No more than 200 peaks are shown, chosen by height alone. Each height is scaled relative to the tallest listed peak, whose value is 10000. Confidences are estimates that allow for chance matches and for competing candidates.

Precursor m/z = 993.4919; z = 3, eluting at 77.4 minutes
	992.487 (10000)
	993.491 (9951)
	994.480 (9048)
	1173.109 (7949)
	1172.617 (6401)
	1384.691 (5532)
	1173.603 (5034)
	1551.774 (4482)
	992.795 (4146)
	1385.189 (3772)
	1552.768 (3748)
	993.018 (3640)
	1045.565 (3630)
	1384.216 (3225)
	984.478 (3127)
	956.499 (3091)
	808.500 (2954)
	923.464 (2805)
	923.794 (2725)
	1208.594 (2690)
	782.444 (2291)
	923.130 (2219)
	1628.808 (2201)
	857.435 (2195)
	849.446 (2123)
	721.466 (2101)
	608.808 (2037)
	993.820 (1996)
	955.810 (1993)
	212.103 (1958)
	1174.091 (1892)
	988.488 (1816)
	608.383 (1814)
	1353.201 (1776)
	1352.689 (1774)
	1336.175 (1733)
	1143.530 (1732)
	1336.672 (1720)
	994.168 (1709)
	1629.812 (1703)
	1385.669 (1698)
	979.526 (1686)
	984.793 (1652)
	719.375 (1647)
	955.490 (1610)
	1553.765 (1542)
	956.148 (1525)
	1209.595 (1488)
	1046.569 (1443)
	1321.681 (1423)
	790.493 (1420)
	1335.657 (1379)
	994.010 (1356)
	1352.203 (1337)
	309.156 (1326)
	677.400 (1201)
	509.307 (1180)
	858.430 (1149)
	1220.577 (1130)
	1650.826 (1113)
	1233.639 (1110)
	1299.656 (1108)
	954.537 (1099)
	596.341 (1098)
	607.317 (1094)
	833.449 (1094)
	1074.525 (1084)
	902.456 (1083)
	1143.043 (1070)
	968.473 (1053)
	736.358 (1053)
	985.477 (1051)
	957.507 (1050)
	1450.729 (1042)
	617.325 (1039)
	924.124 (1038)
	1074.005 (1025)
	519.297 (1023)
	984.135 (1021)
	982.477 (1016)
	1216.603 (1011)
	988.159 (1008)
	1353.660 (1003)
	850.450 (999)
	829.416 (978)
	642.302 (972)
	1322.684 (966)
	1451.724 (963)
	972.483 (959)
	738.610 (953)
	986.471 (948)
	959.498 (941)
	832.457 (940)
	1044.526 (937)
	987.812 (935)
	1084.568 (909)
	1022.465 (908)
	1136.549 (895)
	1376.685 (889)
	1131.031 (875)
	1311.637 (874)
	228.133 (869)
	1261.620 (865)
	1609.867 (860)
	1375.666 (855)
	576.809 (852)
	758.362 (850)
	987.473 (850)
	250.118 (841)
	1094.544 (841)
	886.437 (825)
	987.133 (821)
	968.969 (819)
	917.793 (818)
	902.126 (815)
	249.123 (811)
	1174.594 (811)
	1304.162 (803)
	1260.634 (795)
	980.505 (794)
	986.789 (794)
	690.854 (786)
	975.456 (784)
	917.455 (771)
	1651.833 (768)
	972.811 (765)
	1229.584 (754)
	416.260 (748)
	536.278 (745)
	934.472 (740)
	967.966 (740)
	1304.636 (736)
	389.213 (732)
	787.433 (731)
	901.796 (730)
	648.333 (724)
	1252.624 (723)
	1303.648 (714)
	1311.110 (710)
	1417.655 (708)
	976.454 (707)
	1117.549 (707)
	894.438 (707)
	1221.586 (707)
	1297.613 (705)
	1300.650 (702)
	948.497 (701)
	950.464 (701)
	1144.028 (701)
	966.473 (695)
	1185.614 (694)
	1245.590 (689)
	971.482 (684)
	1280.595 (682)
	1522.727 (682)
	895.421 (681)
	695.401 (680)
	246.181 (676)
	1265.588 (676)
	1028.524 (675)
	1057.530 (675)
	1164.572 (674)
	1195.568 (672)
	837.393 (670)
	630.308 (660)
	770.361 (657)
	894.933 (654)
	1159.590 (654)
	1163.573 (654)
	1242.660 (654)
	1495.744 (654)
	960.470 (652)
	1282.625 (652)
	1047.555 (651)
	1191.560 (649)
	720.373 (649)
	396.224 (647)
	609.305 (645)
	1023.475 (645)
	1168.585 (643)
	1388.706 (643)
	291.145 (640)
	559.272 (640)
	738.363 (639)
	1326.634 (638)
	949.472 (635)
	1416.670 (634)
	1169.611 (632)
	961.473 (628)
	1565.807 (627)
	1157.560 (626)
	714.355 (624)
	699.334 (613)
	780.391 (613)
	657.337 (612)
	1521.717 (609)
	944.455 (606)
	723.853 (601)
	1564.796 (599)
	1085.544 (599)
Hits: {"NPPPALKNPDM[+15.9949]HVTELNDFIAEC[+57.0215]LVK": 0.99}
Modifications: oxidation on M11 and carbamidomethylation on C23 | Formula: C131H208N34O41S2 | Monoisotopic mass: 2977.4678 Da | Error: -4.7 ppm | Matched intensity: 26% | Order not shown by the fragments: N1-P2, P4-K7, P9-D10, C23-L24
Matched peaks: {"212.10": "b2", "246.18": "y2", "291.15": "b3-18", "309.16": "b3", "519.30": "y4", "648.33": "y5", "714.36": "b13^2", "719.38": "y6", "720.37": "y6 isotope", "829.42": "b15^2", "832.46": "b8", "894.44": "y15^2", "894.93": "y15^2 isotope", "923.13": "y24^3", "923.46": "y24^3 isotope", "923.79": "y24^3 2nd isotope", "924.12": "y24^3 3rd isotope", "934.47": "b17-17^2", "967.97": "y16^2", "968.47": "y16^2 isotope", "968.97": "y16^2 2nd isotope", "979.53": "y8", "993.49": "parent^3", "993.82": "parent^3 isotope", "1044.53": "b10", "1074.01": "b19^2", "1094.54": "y9", "1131.03": "y19^2", "1157.56": "b21-17^2", "1191.56": "b11", "1208.59": "y10", "1209.60": "y10 isotope", "1303.65": "y11-18", "1304.64": "y11-17", "1311.64": "b12-17", "1321.68": "y11", "1322.68": "y11 isotope", "1326.63": "y23-18^2", "1335.66": "y23^2", "1375.67": "y24-17^2", "1384.22": "y24^2", "1416.67": "b25^2", "1450.73": "y12", "1451.72": "y12 isotope", "1551.77": "y13", "1552.77": "y13 isotope", "1553.77": "y13 2nd isotope", "1650.83": "y14", "1651.83": "y14 isotope"}

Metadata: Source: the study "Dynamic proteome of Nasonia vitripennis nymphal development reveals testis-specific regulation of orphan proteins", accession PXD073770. Species sampled: Nasonia vitripennis. The enzyme used for digestion was trypsin. Run on Q Exactive HF.